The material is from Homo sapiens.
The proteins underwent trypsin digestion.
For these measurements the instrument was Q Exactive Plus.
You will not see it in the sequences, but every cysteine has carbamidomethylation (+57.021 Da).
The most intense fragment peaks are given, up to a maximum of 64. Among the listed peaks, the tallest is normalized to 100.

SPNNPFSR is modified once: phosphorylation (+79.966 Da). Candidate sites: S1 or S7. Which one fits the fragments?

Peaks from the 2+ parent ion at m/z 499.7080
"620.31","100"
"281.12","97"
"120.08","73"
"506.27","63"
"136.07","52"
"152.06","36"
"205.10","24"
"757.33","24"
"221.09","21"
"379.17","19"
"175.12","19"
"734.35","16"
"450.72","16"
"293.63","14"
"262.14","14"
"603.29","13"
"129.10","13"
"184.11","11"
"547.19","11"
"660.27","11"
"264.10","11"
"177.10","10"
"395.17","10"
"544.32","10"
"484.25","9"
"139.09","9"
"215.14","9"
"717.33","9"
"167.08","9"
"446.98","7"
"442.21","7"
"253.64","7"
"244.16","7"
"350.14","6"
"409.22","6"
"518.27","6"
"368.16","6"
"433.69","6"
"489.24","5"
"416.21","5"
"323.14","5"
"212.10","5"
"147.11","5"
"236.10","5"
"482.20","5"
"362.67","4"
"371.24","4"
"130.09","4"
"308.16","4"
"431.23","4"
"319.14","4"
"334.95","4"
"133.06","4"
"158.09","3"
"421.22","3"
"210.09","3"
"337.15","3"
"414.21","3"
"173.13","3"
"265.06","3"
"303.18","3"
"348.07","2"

Answer: S1 (S(ph)PNNPFSR). Judged by y4 at 506.27, y5 at 620.31 and y6 at 734.35, the fit is to S1 and not to S7.

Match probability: 99%
Fragment annotation: 120.08 = F immonium | 158.09 = y1-NH3 | 167.08 = b2-H3PO4 | 175.12 = y1 | 184.11 = int PN-CO | 212.10 = int PN | 253.64 = y4^2 | 265.06 = b2 | 281.12 = b3-H3PO4 | 395.17 = b4-H3PO4 | 409.22 = y3 | 416.21 = y7^2 | 450.72 = p-H3PO4^2 | 489.24 = y4-NH3 | 506.27 = y4 | 603.29 = y5-NH3 | 620.31 = y5 | 717.33 = y6-NH3 | 734.35 = y6